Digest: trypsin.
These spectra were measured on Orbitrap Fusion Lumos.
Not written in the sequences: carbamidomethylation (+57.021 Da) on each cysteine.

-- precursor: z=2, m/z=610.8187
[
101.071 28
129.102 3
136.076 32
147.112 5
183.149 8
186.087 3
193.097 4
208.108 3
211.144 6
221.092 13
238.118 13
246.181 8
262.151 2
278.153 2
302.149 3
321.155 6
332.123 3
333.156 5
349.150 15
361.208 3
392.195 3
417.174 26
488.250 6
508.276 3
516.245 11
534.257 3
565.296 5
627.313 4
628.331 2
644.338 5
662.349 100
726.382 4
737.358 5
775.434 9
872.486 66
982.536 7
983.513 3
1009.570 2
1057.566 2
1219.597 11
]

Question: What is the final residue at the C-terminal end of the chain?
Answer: K, lysine.

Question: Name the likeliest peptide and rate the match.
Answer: {"YGQPLPGFDVK": "almost certain, 99%"}

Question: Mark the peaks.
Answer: y1 (147.112), y2 (246.181), y3 (361.208), y4 (508.276), y5 (565.296), y6 (662.349), y7 (775.434), y8 (872.486), y10 (1057.566), b2 (221.092), b3 (349.150), y1-H2O (129.102), y6-H2O (644.338), y9-H2O (982.536), y9-NH3 (983.513), b3-NH3 (332.123), a2 (193.097), a3 (321.155), int PL-CO (183.149), int GQ (186.087), int PL (211.144), int PGF (302.149), int PGFD (417.174), int PGFDV (516.245), int PLPGFD (627.313), imm Q (101.071), imm Y (136.076)

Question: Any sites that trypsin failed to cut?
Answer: No, none.

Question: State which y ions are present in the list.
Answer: y1, y2, y3, y4, y5, y6, y7, y8 and y10.

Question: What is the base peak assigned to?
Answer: The peak at m/z 662.349 is assigned to y6, which represents the last 6 residues (PGFDVK), charge 1+.